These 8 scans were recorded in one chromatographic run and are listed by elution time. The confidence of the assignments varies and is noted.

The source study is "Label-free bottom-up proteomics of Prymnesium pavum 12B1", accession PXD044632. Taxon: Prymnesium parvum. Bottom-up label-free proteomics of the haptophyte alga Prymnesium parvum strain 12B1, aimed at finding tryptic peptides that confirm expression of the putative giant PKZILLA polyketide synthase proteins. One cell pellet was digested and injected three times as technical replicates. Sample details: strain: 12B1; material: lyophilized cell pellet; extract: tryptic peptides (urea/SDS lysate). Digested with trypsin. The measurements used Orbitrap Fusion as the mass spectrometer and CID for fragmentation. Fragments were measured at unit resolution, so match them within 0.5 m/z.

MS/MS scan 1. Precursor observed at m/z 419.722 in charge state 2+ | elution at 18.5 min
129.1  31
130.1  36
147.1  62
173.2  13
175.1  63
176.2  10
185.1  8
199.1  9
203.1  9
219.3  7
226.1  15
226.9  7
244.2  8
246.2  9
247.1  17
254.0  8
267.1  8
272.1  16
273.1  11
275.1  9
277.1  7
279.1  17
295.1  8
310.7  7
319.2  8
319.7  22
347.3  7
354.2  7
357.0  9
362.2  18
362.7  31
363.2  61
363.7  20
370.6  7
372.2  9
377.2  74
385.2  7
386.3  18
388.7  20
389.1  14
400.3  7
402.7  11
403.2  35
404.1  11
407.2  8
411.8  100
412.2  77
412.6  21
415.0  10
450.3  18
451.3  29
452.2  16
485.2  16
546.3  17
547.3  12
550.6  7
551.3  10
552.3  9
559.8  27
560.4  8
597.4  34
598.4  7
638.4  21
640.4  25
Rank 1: not identified

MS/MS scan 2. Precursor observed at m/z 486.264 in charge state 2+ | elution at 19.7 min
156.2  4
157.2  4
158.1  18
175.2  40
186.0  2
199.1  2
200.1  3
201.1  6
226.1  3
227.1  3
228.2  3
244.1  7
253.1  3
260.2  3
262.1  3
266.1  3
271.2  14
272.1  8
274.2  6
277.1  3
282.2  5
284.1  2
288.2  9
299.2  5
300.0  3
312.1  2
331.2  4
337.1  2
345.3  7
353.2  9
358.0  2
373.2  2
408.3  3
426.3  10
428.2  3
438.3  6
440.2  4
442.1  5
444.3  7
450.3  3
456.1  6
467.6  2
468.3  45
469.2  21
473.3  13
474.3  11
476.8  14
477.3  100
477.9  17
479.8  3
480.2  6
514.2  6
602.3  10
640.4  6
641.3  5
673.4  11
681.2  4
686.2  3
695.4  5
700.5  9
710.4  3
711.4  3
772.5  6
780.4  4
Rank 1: QAVAEQAVR
ID confidence: strong
Modified residues: none; Elemental formula: C40H70N14O14; Backbone bonds with an ion: 7 of 8; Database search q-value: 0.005; Protein's organism: Prymnesium parvum; Order taken from the database: Q1-A2
Peak annotations: 158.1 = y1-NH3+, 175.2 = y1+, 200.1 = b2+, 271.2 = a3+, 274.2 = y2+, 282.2 = b3-NH3+, 299.2 = b3+, 345.3 = y3+, 353.2 = b4-NH3+, 473.3 = y4+, 477.3 = parent-H2O++, 602.3 = y5+, 673.4 = y6+, 772.5 = y7+, 780.4 = b8-NH3+

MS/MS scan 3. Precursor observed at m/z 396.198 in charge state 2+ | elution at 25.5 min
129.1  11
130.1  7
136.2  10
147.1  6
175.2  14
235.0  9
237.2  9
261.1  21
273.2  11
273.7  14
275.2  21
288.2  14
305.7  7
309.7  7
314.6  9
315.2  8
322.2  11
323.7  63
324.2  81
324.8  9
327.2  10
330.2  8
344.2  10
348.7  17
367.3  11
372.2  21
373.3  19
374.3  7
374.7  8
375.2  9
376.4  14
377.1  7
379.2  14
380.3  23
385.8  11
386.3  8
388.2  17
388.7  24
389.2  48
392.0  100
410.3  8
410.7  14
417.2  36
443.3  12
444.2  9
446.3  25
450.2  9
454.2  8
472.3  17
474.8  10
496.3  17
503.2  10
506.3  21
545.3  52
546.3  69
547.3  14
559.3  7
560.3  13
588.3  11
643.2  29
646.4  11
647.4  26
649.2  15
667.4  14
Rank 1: no peptide assigned

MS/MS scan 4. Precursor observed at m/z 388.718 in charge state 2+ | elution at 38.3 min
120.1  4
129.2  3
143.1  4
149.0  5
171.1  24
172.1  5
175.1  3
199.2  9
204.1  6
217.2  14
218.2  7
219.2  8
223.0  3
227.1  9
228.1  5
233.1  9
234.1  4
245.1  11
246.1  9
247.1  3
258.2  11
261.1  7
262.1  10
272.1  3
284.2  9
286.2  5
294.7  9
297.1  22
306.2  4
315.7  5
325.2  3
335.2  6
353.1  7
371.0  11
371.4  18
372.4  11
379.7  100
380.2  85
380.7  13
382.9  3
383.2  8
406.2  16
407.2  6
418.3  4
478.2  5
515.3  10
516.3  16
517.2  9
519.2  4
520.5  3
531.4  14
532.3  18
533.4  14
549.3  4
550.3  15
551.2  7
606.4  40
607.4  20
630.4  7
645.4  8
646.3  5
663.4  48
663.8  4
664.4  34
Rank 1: IGSLAMGK
ID confidence: very strong
Modified residues: none; Elemental formula: C33H61N9O10S; Backbone bonds with an ion: 7 of 7; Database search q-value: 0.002; Protein's organism: Prymnesium parvum; Order taken from the database: none
Peak annotations: 129.2 = y1-H2O+, 143.1 = a2+, 171.1 = b2+, 204.1 = y2+, 258.2 = b3+, 335.2 = y3+, 353.1 = b4-H2O+, 379.7 = parent-H2O++, 406.2 = y4+, 407.2 = y4+ M+1, 519.2 = y5+, 606.4 = y6+, 607.4 = y6+ M+1, 630.4 = b7+, 645.4 = y7-H2O+, 663.4 = y7+

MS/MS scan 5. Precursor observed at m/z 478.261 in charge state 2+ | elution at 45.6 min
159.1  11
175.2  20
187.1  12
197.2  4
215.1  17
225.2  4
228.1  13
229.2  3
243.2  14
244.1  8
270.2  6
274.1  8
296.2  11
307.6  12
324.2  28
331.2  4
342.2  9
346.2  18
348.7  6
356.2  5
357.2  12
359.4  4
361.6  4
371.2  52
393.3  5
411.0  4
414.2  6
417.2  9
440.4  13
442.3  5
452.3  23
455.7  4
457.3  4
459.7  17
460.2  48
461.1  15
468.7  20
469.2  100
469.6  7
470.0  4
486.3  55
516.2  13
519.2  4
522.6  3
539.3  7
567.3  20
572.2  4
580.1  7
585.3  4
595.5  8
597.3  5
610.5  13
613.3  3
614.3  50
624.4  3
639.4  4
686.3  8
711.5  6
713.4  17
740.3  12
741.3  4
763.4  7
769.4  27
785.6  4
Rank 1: ELVQDPVR
ID confidence: very strong
Modified residues: none; Elemental formula: C41H70N12O14; Backbone bonds with an ion: 6 of 7; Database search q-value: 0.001; Protein's organism: Prymnesium parvum; Order taken from the database: E1-L2
Peak annotations: 175.2 = y1+, 215.1 = a2+, 225.2 = b2-H2O+, 243.2 = b2+, 274.1 = y2+, 307.6 = y5++, 324.2 = b3-H2O+, 342.2 = b3+, 357.2 = y6++, 371.2 = y3+, 442.3 = a4+, 452.3 = b4-H2O+, 469.2 = parent-H2O++, 486.3 = y4+, 567.3 = b5-H2O+, 585.3 = b5+, 597.3 = y5-NH3+, 614.3 = y5+, 713.4 = y6+, 763.4 = b7-H2O+

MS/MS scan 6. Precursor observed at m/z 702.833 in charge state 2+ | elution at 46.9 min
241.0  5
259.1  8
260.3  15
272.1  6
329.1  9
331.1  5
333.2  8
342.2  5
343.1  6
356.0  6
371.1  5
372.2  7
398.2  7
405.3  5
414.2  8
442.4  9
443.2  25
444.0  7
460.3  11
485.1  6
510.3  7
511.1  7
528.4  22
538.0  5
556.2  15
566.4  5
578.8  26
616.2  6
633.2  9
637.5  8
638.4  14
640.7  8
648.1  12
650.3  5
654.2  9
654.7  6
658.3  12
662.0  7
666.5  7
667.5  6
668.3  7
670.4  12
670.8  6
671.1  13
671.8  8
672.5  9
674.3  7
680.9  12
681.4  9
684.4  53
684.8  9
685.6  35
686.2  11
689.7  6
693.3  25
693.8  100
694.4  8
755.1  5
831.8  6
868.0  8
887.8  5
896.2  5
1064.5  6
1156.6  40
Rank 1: none found

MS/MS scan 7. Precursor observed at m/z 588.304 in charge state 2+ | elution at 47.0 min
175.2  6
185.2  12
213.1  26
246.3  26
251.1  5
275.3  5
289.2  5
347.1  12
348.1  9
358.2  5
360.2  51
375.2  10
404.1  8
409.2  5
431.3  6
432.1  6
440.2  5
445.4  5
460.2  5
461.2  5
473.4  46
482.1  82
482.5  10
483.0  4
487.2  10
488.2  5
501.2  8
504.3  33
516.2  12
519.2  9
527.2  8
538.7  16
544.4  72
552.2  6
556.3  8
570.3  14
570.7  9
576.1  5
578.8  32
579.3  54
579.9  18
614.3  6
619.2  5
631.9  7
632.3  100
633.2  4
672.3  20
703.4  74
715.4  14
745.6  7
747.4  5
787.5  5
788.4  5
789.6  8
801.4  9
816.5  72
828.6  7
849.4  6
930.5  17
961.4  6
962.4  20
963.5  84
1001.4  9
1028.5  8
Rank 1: TTNNLLDASAR
ID confidence: weak
Peak annotations: 185.2 = b2-H2O+, 246.3 = y2+, 289.2 = a3+, 404.1 = y4+, 431.3 = b4+, 487.2 = y9++, 501.2 = y5-H2O+, 519.2 = y5+, 527.2 = b5-NH3+, 544.4 = b5+, 579.3 = parent-H2O++, 614.3 = y6-H2O+, 632.3 = y6+, 633.2 = y6+ M+1, 745.6 = y7+, 930.5 = b9+, 1001.4 = b10+

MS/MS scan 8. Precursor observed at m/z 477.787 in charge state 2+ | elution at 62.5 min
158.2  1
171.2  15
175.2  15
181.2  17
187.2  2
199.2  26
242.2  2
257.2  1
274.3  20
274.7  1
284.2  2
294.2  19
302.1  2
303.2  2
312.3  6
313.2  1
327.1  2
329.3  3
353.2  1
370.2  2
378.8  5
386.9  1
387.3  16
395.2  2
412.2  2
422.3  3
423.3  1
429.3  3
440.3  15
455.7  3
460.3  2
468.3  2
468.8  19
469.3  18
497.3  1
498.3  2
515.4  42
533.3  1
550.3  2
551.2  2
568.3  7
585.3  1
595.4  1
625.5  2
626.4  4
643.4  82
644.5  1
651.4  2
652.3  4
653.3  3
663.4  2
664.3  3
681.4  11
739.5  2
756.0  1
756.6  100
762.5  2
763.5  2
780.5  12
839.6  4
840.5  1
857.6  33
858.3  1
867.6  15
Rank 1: TPGSPVIKR
ID confidence: very weak
Not ruled out: PTGSPVIKR (very weak)
Peak annotations (best match): 171.2 = a2+, 175.2 = y1+, 181.2 = b2-H2O+, 199.2 = b2+, 378.8 = y7++, 422.3 = b5-H2O+, 440.3 = b5+, 468.8 = parent-H2O++, 515.4 = y4+, 652.3 = b7+, 681.4 = y6-H2O+, 756.6 = y7+, 780.5 = b8+